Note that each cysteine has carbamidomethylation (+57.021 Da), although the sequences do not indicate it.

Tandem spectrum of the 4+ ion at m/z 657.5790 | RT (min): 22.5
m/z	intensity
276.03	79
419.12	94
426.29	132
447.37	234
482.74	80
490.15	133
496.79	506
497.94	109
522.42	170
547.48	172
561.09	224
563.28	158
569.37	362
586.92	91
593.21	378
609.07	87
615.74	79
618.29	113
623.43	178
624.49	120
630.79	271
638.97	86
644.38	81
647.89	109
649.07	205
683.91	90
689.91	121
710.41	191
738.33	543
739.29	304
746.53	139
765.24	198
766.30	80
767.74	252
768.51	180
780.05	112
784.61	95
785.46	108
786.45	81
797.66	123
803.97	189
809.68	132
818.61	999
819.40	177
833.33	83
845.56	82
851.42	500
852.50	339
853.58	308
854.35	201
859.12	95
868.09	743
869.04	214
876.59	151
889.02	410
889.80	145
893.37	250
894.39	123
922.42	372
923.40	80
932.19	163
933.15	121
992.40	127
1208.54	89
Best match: SMAEAAGFQVTDLGIDVAIDTFVEK
Match confidence: very high
PTMs: none
Molecular formula: C116H183N27O40S
Monoisotopic mass: 2626.2836 Da
Mass error: +1.2 ppm
Explained intensity: 57%
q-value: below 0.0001
Organism: Eubacterium limosum
Identified fragments: 276.03 [y2] | 419.12 [b4] | 426.29 [y7^2] | 490.15 [b5] | 496.79 [b10^2] | 618.29 [b7] | 623.43 [y5] | 689.91 [b14^2] | 710.41 [y13^2] | 738.33 [y6] | 739.29 [y6+i] | 746.53 [b15^2] | 765.24 [b8] | 766.30 [b8+i] | 767.74 [y14^2] | 803.97 [b16^2] | 818.61 [y15^2] | 851.42 [y7] | 852.50 [y7+i] | 868.09 [y16^2] | 889.02 [b18^2] | 893.37 [b9] | 894.39 [b9+i] | 922.42 [y8] | 923.40 [y8+i] | 932.19 [y17^2] | 992.40 [b10] | 1208.54 [b12]

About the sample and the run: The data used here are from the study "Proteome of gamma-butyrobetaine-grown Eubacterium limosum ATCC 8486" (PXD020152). The sample derives from Eubacterium limosum. Sample conditions: strain: ATCC 8486; genome: CP019962.1; material: cells; treatment: gamma-butyrobetaine as growth substrate; dose: 50 mM; medium: defined anaerobic low salt medium. The sample was digested using trypsin. Analysis was carried out on Orbitrap Fusion. Fragments were measured at unit resolution, so match them within 0.5 m/z.